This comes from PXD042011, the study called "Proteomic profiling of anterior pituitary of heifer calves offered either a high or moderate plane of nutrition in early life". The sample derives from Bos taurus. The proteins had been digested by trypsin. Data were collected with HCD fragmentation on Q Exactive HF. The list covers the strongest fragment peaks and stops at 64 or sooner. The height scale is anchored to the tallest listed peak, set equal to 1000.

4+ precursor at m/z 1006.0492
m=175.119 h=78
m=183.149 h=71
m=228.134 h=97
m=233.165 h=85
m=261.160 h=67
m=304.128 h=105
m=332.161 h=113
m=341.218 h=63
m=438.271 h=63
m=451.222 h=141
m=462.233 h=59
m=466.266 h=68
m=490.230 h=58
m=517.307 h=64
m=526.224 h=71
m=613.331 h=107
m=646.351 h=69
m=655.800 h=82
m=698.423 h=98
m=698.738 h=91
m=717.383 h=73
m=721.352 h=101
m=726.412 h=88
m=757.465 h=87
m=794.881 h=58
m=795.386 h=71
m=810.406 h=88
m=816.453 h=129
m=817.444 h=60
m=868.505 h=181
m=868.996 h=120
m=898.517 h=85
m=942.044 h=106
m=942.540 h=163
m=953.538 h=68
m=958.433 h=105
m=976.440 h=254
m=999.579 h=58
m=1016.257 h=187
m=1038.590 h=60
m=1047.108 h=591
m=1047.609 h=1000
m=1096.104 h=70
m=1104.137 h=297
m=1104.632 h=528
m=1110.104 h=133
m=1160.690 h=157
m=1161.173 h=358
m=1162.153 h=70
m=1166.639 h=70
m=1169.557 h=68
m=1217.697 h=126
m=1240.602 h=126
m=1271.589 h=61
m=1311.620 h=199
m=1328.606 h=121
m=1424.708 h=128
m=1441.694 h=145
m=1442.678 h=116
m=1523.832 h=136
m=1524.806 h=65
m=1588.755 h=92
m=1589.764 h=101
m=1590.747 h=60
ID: YSVTGPGADQPPTGIFIINPISGQLSVTKPLDRELIAR (0.90)
PTMs: none
Precursor error: -0.2 ppm
Matched intensity: 54%
Bond coverage: 13 of 37
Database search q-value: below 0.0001
Source protein: Cadherin-2 (CDH2, P19534)
Neutral mass: 4020.168 Da
Residues the ladder does not order: Y1-T4, G5-Q10, P11-T13, P20-I21, G23-D32, R33-A37
Fragment annotation:
m=175.119 h=78 y1
m=183.149 h=71 none
m=228.134 h=97 none
m=233.165 h=85 none
m=261.160 h=67 none
m=304.128 h=105 none
m=332.161 h=113 b3-H2O
m=341.218 h=63 int(IIN)
m=438.271 h=63 int(IINP)
m=451.222 h=141 b4
m=462.233 h=59 none
m=466.266 h=68 int(PPTGI)
m=490.230 h=58 b5-H2O
m=517.307 h=64 none
m=526.224 h=71 none
m=613.331 h=107 int(PPTGIF)
m=646.351 h=69 none
m=655.800 h=82 none
m=698.423 h=98 none
m=698.738 h=91 none
m=717.383 h=73 none
m=721.352 h=101 none
m=726.412 h=88 none
m=757.465 h=87 y6
m=794.881 h=58 none
m=795.386 h=71 none
m=810.406 h=88 none
m=816.453 h=129 none
m=817.444 h=60 none
m=868.505 h=181 none
m=868.996 h=120 none
m=898.517 h=85 y16++
m=942.044 h=106 y17++
m=942.540 h=163 y17++ isotope
m=953.538 h=68 none
m=958.433 h=105 b10-H2O
m=976.440 h=254 b10
m=999.579 h=58 none
m=1016.257 h=187 none
m=1038.590 h=60 y19-NH3++
m=1047.108 h=591 y19++
m=1047.609 h=1000 y19++ isotope
m=1096.104 h=70 none
m=1104.137 h=297 y20++
m=1104.632 h=528 y20++ isotope
m=1110.104 h=133 none
m=1160.690 h=157 y21++
m=1161.173 h=358 none
m=1162.153 h=70 none
m=1166.639 h=70 none
m=1169.557 h=68 none
m=1217.697 h=126 none
m=1240.602 h=126 none
m=1271.589 h=61 b13
m=1311.620 h=199 none
m=1328.606 h=121 b14
m=1424.708 h=128 none
m=1441.694 h=145 b15
m=1442.678 h=116 none
m=1523.832 h=136 none
m=1524.806 h=65 none
m=1588.755 h=92 b16
m=1589.764 h=101 b16 isotope
m=1590.747 h=60 none